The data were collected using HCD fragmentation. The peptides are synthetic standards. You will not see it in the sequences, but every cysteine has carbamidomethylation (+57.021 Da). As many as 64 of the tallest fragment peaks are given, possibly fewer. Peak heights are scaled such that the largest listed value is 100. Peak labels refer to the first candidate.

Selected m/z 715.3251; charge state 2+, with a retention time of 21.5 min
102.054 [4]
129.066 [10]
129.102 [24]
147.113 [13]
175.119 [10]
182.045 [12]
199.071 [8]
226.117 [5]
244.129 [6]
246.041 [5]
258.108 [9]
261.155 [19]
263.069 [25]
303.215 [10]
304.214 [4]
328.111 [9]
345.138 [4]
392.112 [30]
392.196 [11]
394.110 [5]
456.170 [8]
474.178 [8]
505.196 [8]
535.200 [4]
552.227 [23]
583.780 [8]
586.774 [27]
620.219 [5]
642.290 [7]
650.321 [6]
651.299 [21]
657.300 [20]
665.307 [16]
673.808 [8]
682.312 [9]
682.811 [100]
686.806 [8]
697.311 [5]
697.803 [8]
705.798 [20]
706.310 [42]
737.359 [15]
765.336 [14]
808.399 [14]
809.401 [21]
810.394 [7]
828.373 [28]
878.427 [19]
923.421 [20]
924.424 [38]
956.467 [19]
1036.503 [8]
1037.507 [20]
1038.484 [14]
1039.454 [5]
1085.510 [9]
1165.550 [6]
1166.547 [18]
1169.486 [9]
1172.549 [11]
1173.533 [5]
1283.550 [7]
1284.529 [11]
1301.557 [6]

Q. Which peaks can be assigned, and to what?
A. {"147.113": "y1 +K", "261.155": "y2 +N", "392.196": "y3 +M", "552.227": "y4 +C", "665.307": "y5 +I", "828.373": "y6 +Y", "956.467": "y7 +K", "1085.510": "y8 +E", "1172.549": "y9 +S", "586.774": "y9²⁺", "651.299": "y10²⁺ +E", "686.806": "y11²⁺ +A", "129.066": "b2 +GA", "258.108": "b3 +E", "345.138": "b4 +S", "474.178": "b5 +E", "765.336": "b7 +KY", "878.427": "b8 +I", "1169.486": "b10 +CM", "1283.550": "b11 +N", "129.102": "y1-H2O", "244.129": "y2-NH3", "535.200": "y4-NH3", "642.290": "y10-H2O²⁺", "456.170": "b5-H2O", "706.310": "parent-H2O²⁺", "102.054": "imm E"}

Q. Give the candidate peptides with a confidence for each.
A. GAESEKYICMNK
Estimated probability: 99%
Not ruled out: none found